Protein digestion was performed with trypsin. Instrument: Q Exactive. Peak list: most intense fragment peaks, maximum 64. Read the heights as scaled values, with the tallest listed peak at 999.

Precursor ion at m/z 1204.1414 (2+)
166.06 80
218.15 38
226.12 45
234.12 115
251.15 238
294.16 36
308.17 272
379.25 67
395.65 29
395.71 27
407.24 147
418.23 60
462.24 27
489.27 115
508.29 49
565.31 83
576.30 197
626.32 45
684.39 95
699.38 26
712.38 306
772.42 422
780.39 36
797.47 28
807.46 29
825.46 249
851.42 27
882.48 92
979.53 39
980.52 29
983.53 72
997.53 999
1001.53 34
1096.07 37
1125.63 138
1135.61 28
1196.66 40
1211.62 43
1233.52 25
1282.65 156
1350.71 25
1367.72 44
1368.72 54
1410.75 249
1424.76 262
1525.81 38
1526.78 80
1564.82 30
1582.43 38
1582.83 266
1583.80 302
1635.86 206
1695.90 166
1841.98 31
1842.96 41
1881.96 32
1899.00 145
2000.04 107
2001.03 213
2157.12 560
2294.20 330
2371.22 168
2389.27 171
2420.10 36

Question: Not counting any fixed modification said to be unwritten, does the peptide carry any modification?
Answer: No, none.

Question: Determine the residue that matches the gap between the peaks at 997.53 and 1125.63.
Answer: The two peaks differ by 128.10; this matches lysine (K), residue mass 128.09.

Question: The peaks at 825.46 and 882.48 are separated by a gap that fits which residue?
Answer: The spacing of 57.02 matches glycine (G), whose residue mass is 57.02.

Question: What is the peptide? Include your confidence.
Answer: IHGVTGFLGTGGNAKPQPVSAAEAK
Assignment confidence: 99%

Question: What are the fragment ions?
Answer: 997.53 y10 | 2157.12 y23 | 772.42 y8 | 2294.20 y24 | 712.38 b7 | 308.17 b3 | 1582.83 y17 | 1424.76 y15 | 1410.75 b15 | 825.46 b8 | 251.15 b2 | 2001.03 y21 | 1635.86 b17 | 576.30 y6 | 1695.90 y18 | 1282.65 b14 | 407.24 b4 | 1125.63 y11 | 489.27 y5 | 684.39 a7 | 882.48 b9 | 565.31 b6 | 983.53 b10 | 379.25 a4 | 418.23 y4 | 1368.72 y14 13C | 508.29 b5 | 226.12 int(PQ) | 1367.72 y14 | 1211.62 b13 | 1842.96 y19 | 1196.66 y12 | 979.53 y10-H2O | 218.15 y2 | 1525.81 y16 | 294.16 int(HGV) | 1564.82 y17-H2O | 807.46 b8-H2O | 797.47 a8 | 1350.71 y14-NH3